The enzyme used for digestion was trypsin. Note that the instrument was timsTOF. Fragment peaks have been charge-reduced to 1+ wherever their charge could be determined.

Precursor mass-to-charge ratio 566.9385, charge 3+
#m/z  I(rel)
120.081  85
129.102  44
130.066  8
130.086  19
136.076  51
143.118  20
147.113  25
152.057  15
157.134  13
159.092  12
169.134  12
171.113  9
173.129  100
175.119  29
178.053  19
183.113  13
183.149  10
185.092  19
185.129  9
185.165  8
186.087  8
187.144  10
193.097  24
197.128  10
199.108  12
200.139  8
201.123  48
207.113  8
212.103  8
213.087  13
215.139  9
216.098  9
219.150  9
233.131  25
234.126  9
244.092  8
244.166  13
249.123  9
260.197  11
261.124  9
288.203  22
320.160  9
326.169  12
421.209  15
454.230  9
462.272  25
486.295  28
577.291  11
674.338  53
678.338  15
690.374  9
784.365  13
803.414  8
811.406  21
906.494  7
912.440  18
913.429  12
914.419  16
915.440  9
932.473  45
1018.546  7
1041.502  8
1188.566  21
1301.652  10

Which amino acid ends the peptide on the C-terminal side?
R = arginine.

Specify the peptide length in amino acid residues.
Number of residues: 15.

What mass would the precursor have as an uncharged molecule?
It is 1697.794 Da, since (m/z − 1.00728) × 3 gives that value.

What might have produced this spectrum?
{"DPNALFETHGAEEIR": "very high, 99%"}

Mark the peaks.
{"120.08": "Imm-F", "175.12": "y1", "185.09": "a2", "213.09": "b2", "288.20": "y2", "674.34": "y6", "678.34": "y12-NH3++", "811.41": "y7", "912.44": "y8", "1041.50": "y9", "1188.57": "y10", "1301.65": "y11"}

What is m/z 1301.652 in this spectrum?
m/z 1301.652 is y11: the last 11 residues (LFETHGAEEIR), charge 1+.

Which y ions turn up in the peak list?
y1, y2, y6, y7, y8, y9, y10 and y11.